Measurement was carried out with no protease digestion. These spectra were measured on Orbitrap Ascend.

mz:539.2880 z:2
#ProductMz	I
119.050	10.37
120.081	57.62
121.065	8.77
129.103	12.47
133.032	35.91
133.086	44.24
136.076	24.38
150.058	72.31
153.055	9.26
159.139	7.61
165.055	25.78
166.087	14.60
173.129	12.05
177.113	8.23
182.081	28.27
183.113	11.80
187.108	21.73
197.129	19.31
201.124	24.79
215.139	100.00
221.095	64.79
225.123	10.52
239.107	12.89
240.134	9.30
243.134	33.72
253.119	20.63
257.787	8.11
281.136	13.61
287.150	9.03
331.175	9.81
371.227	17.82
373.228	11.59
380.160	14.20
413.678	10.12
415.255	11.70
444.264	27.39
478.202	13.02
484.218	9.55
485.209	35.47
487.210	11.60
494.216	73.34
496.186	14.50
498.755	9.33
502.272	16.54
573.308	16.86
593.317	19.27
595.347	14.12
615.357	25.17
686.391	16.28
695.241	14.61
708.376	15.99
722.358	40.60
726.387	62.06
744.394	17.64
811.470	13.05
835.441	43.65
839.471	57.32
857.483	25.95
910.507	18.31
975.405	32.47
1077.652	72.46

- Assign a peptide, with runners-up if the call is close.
  ELIEKMIAM
Reliability: 0.99

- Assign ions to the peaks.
  150.058 = y1, 215.139 = a2, 221.095 = y2, 225.123 = b2-H2O, 243.134 = b2, 371.227 = internal IEK, 373.228 = internal KMI, 444.264 = internal KMIA, 502.272 = internal IEKM, 593.317 = y5, 595.347 = b5-H2O, 722.358 = y6, 726.387 = b6-H2O, 744.394 = b6, 835.441 = y7, 839.471 = b7-H2O, 857.483 = b7, 910.507 = b8-H2O

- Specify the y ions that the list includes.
  y1, y2, y5, y6 and y7.

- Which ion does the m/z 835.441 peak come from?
  That peak, m/z 835.441, is y7: the last 7 residues (IEKMIAM), charge 1+.

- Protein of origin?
  Serine/threonine-protein kinase/endoribonuclease IRE1 (ERN1, O75460), residues 807 to 815.

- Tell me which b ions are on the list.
  b2, b6 and b7.